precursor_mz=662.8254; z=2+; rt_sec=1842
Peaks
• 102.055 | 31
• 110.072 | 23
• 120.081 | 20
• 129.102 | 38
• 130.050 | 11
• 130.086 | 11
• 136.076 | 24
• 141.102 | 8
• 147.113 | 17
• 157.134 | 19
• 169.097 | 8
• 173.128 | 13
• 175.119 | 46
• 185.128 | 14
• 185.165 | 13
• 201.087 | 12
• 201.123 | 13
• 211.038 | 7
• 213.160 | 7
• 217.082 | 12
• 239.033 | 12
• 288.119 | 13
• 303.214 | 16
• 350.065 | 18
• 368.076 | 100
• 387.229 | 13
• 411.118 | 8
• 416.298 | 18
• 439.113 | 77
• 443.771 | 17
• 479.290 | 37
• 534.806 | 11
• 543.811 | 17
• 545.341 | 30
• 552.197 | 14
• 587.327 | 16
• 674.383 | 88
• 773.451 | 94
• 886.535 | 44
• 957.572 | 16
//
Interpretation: C[+47.9847]SEALVEELKR
Probability: 0.90
Explained intensity: 81%; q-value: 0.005; Organism: Coprothermobacter proteolyticus; Neutral mass: 1323.636 Da; Order not shown by the fragments: none
Fragment matches: 102.055 -> immonium E | 157.134 -> AL-CO internal | 175.119 -> y1+ | 185.128 -> AL internal | 185.165 -> LV-CO internal | 201.087 -> EA internal | 211.038 -> a2+ | 213.160 -> LV internal | 217.082 -> SE internal | 239.033 -> b2+ | 288.119 -> SEA internal | 303.214 -> y2+ | 350.065 -> b3-H2O+ | 368.076 -> b3+ | 387.229 -> y6++ | 411.118 -> a4+ | 416.298 -> y3+ | 439.113 -> b4+ | 443.771 -> y7++ | 479.290 -> y8++ | 534.806 -> y9-H2O++ | 543.811 -> y9++ | 545.341 -> y4+ | 552.197 -> b5+ | 587.327 -> y10++ | 674.383 -> y5+ | 773.451 -> y6+ | 886.535 -> y7+ | 957.572 -> y8+

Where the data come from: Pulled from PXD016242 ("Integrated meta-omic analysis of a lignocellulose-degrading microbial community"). Protein digestion was performed with trypsin. The instrument in this experiment was Q Exactive; ions were fragmented by HCD.